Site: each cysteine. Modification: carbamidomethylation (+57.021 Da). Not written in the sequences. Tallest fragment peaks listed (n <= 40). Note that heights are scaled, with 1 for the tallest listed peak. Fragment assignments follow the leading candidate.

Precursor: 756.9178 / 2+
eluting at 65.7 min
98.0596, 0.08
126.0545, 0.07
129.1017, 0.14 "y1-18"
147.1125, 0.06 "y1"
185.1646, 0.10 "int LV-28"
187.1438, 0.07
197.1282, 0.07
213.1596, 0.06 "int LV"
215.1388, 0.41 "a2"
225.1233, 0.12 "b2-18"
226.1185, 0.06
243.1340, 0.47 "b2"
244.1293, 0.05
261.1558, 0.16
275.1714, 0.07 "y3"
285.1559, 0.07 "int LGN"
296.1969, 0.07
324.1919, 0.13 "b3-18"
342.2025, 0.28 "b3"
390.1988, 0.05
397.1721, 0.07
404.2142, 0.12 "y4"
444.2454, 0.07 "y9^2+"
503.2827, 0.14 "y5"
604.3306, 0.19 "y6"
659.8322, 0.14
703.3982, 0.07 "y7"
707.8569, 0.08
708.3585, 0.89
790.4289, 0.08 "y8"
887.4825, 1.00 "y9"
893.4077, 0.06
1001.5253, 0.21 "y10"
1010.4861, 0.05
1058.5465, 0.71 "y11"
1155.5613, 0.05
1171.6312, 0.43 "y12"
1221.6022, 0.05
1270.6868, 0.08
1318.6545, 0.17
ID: ELVLGNPSVTVEAGK
Probability: 0.99
Could also be: none close
Mods: none; Molecular formula: C66H113N17O23; Theoretical neutral mass: 1511.8195 Da; Error: +1.0 ppm; Explained intensity: 68%; Bond coverage: 12 of 14; From protein: Pentatricopeptide repeat-containing protein (KIW84_041768, A0A9D5APR3); Residues: 54-68; Taxon: Pisum sativum; Neutral mass: 1511.821 Da; Order not fixed by the main ion series: E1-L2, A13-G14

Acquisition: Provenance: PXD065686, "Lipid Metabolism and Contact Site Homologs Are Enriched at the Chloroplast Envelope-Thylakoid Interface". The origin of the sample is Lathyrus oleraceus. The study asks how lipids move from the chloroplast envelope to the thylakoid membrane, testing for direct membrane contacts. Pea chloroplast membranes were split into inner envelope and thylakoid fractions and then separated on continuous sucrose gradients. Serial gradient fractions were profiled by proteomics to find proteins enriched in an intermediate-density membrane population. The sample: material: chloroplast membrane fraction; extract: sucrose gradient membrane fraction, in-gel tryptic digest. The protease here was trypsin. Instrument = Orbitrap Eclipse.